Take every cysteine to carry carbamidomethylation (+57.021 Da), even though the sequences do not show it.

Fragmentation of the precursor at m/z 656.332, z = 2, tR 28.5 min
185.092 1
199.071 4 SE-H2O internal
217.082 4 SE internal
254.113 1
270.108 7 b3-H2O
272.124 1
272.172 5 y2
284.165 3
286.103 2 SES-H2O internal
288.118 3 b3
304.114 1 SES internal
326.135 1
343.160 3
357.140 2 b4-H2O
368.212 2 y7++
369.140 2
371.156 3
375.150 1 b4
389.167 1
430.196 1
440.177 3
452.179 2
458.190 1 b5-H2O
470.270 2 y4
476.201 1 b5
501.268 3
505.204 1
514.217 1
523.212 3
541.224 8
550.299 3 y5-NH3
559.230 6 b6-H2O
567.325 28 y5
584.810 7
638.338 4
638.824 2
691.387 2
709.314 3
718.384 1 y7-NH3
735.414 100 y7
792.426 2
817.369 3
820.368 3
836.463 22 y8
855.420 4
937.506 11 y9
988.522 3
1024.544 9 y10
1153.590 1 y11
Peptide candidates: {"ASESTTPAPPTPR": "99%"}
Molecular formula: C55H90N16O21 | Calculated mass: 1310.6466 Da | Protein match: MICAL-like protein 1 (MICALL1, Q8N3F8) | Position in protein: 308-320 | Precursor neutral mass: 1310.649 Da

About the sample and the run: Species: Homo sapiens. Experimental condition: run type: fraction series; material: cell lysate tryptic digest; method: 2D SCX-RP UHPLC-MS/MS, short gradients; fraction: SCX 20 mM salt step. Enzyme: trypsin. Fragmentation method: HCD.